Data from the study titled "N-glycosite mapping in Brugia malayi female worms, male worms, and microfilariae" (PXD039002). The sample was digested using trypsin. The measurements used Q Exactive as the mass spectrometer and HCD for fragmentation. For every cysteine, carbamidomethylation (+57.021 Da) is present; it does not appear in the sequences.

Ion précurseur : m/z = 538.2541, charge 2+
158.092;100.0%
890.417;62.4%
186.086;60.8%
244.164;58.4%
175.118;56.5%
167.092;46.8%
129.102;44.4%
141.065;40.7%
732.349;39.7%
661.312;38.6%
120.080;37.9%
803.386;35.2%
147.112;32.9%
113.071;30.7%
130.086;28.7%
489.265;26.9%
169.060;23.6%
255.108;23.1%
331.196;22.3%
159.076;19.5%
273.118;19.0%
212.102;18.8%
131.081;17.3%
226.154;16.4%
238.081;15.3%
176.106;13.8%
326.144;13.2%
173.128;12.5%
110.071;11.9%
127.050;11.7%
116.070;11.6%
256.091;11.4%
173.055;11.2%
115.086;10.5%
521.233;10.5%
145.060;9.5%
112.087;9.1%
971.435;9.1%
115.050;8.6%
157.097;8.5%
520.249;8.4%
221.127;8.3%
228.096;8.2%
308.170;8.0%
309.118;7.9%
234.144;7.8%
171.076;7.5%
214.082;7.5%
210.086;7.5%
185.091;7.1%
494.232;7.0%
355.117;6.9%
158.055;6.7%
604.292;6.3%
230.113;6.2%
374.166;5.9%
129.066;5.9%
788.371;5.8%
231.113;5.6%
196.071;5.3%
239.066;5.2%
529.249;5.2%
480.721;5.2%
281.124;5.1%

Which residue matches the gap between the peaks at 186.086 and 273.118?
The two peaks differ by 87.032; this matches serine (S), residue mass 87.032.

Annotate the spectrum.
| m/z | ion |
|---|---|
| 147.11 | y1 +K |
| 244.16 | y2 +P |
| 331.20 | y3 +S |
| 489.27 | y5 +GT |
| 604.29 | y6 +D |
| 661.31 | y7 +G |
| 732.35 | y8 +A |
| 803.39 | y9 +A |
| 890.42 | y10 +S |
| 186.09 | b2 +NA |
| 273.12 | b3 +S |
| 129.10 | y1-H2O |
| 130.09 | y1-NH3 |
| 226.15 | y2-H2O |
| 169.06 | b2-NH3 |
| 255.11 | b3-H2O |
| 256.09 | b3-NH3 |
| 326.14 | b4-H2O |
| 158.09 | a2 |
| 529.25 | precursor-H2O(2+) |
| 129.07 | internal AG |
| 131.08 | internal AS-CO |
| 141.07 | internal AS-H2O |
| 145.06 | internal GD-CO |
| 157.10 | internal SP-CO |
| 159.08 | internal AS |
| 173.06 | internal GD |
| 185.09 | internal SP |
| 212.10 | internal ASA-H2O |
| 230.11 | internal ASA |

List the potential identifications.
1) NASAAGDGTSPK (99%)

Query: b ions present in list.
b2 and b3.

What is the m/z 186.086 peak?
m/z 186.086 is labelled b2, which refers to the first 2 residues (NA), charge 1+.